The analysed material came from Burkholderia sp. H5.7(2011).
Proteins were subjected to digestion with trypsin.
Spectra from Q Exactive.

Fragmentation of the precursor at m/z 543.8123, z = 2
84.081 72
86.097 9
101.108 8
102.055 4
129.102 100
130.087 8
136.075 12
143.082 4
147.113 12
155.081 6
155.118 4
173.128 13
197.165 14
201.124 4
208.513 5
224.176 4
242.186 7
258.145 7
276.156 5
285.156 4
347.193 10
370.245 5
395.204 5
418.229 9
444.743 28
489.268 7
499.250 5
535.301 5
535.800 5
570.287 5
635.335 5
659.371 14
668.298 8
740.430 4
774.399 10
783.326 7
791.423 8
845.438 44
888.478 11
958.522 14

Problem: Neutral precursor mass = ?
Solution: Take the m/z, subtract 1.00728, multiply what remains by 2, and you get 1085.610 Da.

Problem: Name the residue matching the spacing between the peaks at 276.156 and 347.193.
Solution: Delta = 71.037; match: alanine (A) (residue mass 71.037).

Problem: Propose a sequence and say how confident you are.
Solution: KIADGLAAAEK (near certain, 99%)

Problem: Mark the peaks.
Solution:
84.081,immonium K-17
86.097,immonium L/I
101.108,a1
102.055,immonium E
129.102,y1-18
130.087,y1-17
147.113,y1
224.176,b2-18
242.186,b2
258.145,y2-18
276.156,y2
347.193,y3
418.229,y4
489.268,y5
535.301,p-17^2
535.800,p-17^2+i
659.371,y7
740.430,b8
774.399,y8
845.438,y9
958.522,y10

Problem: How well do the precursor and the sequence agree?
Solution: Calculation gives m/z 543.8113, hence an error of +1.8 ppm.

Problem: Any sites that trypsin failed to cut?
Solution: No cut occurred after K1, so the count is 1.